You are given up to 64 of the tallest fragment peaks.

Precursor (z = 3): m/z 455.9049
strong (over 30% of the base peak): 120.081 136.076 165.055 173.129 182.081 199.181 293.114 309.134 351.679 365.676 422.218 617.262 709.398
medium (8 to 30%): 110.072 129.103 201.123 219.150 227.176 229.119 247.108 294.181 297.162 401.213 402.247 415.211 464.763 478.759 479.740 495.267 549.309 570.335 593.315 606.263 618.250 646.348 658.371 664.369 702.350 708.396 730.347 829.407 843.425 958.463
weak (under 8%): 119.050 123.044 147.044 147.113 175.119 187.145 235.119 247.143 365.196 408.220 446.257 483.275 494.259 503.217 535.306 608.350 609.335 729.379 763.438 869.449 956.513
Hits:
#1 LLPHMHNIVEY: 99%
Modified residues: none
Calculated mass: 1364.6911 Da
Precursor error: +1.3 ppm
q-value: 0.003
Cleavage: one end was not made by the enzyme
Ion assignments: 110.072 is imm(H) | 136.076 is imm(Y) | 182.081 is y1 | 199.181 is a2 | 227.176 is b2 | 293.114 is y2-H2O | 365.196 is b6++ | 422.218 is b7++ | 478.759 is b8++ | 503.217 is PHMH internal | 617.262 is PHMHN internal | 729.379 is b6 | 730.347 is PHMHNI internal | 843.425 is b7 | 956.513 is b8

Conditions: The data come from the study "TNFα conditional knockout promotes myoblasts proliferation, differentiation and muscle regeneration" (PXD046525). The analysed material came from Mus musculus. Recorded for this sample: material: primary myoblasts; genotype: floxed control (Tnf flox); time: 2 days differentiation; extract: cytoplasmic protein fraction. Peptides were produced with trypsin as the protease. Recorded with HCD fragmentation (instrument: Orbitrap Exploris 480).